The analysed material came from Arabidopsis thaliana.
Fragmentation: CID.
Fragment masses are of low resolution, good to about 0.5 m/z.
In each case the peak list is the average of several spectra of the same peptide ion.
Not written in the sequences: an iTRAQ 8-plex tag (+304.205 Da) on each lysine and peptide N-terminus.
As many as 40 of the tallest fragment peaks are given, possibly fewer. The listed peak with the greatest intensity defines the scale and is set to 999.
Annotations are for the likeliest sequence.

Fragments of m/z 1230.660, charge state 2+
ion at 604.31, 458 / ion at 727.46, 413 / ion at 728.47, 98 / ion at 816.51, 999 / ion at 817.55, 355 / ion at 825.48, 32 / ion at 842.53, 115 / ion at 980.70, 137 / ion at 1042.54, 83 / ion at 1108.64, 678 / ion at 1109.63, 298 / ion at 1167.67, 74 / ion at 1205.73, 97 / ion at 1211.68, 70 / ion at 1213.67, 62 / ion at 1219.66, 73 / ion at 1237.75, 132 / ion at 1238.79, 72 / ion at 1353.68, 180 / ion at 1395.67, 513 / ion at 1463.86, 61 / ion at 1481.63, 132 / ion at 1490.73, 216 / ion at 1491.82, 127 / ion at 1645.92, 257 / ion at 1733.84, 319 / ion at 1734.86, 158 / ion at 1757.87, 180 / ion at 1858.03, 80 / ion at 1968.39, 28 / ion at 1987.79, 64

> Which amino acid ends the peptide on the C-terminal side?
Lysine, written K.

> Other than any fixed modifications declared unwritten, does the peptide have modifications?
No.

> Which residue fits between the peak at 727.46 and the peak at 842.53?
Gap 115.07: aspartate (D), residue mass 115.03.

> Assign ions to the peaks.
y3: 727.46
y4: 842.53
y9: 1237.75
y11: 1481.63
y13: 1757.87
b3: 604.31
b5: 816.51
b7: 1108.64
b11: 1490.73
b14: 1733.84
y4-NH3: 825.48
y9-H2O: 1219.66
y11-H2O: 1463.86
b8-H2O: 1205.73
y3 isotope: 728.47
b5 isotope: 817.55
b7 isotope: 1109.63
y9 isotope: 1238.79
b11 isotope: 1491.82
b14 isotope: 1734.86

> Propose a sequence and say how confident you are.
- GIEVIYEDPVAGADFEK	99%